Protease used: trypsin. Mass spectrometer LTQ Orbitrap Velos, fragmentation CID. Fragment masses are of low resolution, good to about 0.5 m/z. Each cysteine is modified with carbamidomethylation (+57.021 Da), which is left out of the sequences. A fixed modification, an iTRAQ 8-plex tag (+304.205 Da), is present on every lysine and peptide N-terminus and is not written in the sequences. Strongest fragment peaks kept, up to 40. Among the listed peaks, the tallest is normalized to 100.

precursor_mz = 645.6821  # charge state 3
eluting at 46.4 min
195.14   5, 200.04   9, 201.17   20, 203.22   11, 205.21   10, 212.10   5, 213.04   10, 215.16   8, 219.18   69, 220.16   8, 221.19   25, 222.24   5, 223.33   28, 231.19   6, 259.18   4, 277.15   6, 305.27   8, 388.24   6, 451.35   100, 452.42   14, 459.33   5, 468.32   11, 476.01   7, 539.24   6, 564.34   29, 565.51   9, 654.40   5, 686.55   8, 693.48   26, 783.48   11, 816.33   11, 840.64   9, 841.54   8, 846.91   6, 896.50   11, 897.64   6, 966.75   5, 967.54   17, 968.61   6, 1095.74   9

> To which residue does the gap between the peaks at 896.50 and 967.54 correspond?
Between the peaks lies a gap of 71.04, matching alanine (A), for which the residue mass is 71.04.

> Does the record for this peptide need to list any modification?
Yes. Mods: oxidation on M8.

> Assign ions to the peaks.
451.35 [y1 +K], 564.34 [y2 +L], 693.48 [y3 +E], 840.64 [y4 +M[+15.9949]], 468.32 [b1 +Y], 654.40 [b3 +AD], 783.48 [b4 +E], 896.50 [b5 +L], 967.54 [b6 +A], 1095.74 [b7 +Q], 686.55 [b9^2 +M[+15.9949]E], 452.42 [y1 M+1], 565.51 [y2 M+1], 897.64 [b5 M+1]

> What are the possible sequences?
YADELAQM[+15.9949]ELK (confidence 99%)

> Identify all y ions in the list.
y1, y2, y3 and y4.